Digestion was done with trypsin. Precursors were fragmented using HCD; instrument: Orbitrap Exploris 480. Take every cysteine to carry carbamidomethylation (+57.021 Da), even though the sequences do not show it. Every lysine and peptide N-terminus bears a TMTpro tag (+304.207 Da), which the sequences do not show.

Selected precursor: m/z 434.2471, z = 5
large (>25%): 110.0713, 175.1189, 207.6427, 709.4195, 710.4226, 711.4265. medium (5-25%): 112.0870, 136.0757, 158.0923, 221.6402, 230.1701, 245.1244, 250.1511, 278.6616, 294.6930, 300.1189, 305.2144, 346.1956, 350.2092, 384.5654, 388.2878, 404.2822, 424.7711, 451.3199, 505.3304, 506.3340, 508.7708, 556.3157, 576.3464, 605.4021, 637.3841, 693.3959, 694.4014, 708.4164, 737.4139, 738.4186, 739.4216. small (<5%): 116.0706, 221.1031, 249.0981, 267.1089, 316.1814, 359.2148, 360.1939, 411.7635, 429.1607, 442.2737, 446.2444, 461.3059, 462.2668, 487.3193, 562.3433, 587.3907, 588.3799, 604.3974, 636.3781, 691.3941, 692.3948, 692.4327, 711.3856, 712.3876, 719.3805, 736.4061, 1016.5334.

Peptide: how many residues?
Residues: 11.

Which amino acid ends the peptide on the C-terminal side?
Lysine [K].

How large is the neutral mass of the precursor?
Applying (m/z − 1.00728) × 5 yields 2166.199 Da.

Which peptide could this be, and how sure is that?
HGGYKPSDEHK
ID confidence: 0.99
Other candidates: n/a

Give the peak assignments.
110.07 H immonium, 305.21 tag ion, 451.32 y1, 221.64 b1++, 136.08 Y immonium, 278.66 b3++, 294.69 y2++, 250.15 b2++, 384.57 b5+++, 350.21 y3-H2O++, 556.32 b3, 576.35 b5++, 300.12 internal-PSD, 508.77 y6++, 588.38 y2, 359.21 y3++, 442.27 b1, 719.38 b4, 429.16 internal-PSDE, 1016.53 y6, 360.19 b4++

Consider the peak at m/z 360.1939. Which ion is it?
Ion b4++ is the peak at m/z 360.1939: the first 4 residues (HGGY), charge 2+.

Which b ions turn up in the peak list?
b1, b2, b3, b4 and b5.

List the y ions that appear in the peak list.
y1, y2, y3 and y6.